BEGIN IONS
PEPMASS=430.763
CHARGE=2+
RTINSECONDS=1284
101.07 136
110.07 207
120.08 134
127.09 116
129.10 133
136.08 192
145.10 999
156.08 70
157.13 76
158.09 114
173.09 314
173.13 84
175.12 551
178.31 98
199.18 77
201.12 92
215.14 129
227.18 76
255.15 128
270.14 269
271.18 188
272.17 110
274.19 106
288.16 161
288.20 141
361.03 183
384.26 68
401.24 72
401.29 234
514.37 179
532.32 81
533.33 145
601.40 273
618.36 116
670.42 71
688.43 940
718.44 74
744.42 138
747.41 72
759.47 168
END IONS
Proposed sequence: TASSLILR
Posterior probability: 0.99
Also possible: n/a
Modifications: none
Elemental formula: C37H69N11O12
Intensity explained: 67%
Neutral mass: 859.511 Da
Order taken from the database: none
Assignments: 145.10 a2, 158.09 y1-NH3, 173.09 b2, 173.13 internal-SL-CO, 175.12 y1, 199.18 internal-LI-CO, 201.12 internal-SL, 227.18 internal-LI, 270.14 internal-SSL-H2O, 271.18 y2-NH3, 288.16 internal-SSL, 288.20 y2, 384.26 y3-NH3, 401.24 internal-SSLI, 401.29 y3, 514.37 y4, 601.40 y5, 670.42 y6-H2O, 688.43 y6, 759.47 y7

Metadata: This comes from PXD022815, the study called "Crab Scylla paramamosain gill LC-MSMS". Sample source (organism): Scylla paramamosain. Proteolysis: trypsin. Fragmentation by HCD; spectra measured on Orbitrap Fusion Lumos.